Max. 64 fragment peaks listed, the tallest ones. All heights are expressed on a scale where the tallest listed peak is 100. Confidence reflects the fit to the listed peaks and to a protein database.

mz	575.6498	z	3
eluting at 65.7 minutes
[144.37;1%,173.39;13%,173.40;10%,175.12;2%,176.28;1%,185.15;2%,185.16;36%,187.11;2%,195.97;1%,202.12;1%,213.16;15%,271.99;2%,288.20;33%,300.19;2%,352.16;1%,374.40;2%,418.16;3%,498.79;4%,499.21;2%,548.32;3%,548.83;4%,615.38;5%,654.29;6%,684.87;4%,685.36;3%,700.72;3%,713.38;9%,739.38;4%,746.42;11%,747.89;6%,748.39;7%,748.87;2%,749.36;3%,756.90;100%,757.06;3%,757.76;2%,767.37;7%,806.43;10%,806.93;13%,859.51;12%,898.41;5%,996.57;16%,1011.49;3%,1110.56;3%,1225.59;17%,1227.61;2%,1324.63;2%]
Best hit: IVSGGTDVHLMLVDLR (99%)
Formula: C75H129N21O23S | Precursor mass error: -0.9 ppm | Intensity explained: 75% | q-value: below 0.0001 | Source protein: Serine hydroxymethyltransferase (glyA, A0A0D8FYN4) | Observed mass: 1723.928 Da
Assigned peaks:
[144.37;1% = ?,173.39;13% = ?,173.40;10% = ?,175.12;2% = y1,176.28;1% = ?,185.15;2% = ?,185.16;36% = a2,187.11;2% = int. VS,195.97;1% = ?,202.12;1% = ?,213.16;15% = b2,271.99;2% = ?,288.20;33% = y2,300.19;2% = b3,352.16;1% = int. DVH,374.40;2% = ?,418.16;3% = ?,498.79;4% = y8^2,499.21;2% = ?,548.32;3% = y9^2,548.83;4% = y9^2+i,615.38;5% = y5,654.29;6% = ?,684.87;4% = y12^2,685.36;3% = ?,700.72;3% = ?,713.38;9% = y13^2,739.38;4% = ?,746.42;11% = y6,747.89;6% = y14-18^2,748.39;7% = y14-18^2+i,748.87;2% = ?,749.36;3% = ?,756.90;100% = y14^2,757.06;3% = ?,757.76;2% = ?,767.37;7% = ?,806.43;10% = y15^2,806.93;13% = y15^2+i,859.51;12% = y7,898.41;5% = ?,996.57;16% = y8,1011.49;3% = ?,1110.56;3% = b11,1225.59;17% = ?,1227.61;2% = ?,1324.63;2% = ?]

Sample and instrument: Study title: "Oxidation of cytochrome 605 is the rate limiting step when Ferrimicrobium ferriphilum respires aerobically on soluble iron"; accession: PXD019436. The sample was sourced from Ferrimicrobium acidiphilum DSM 19497. The study asks which respiratory proteins let the acidophilic actinobacterium Ferrimicrobium acidiphilum oxidise extracellular ferrous iron, combining in situ absorbance kinetics on intact cells with genomic and proteomic analysis. For the proteome, a single cell pellet was digested and fractionated offline into 12 fractions, each analysed by LC-MS/MS. Conditions of this sample: run type: fraction series; strain: DSM 19497; material: cells; fraction: basic reverse phase fraction 01. The digest was prepared with trypsin. Acquired on Orbitrap Fusion with HCD.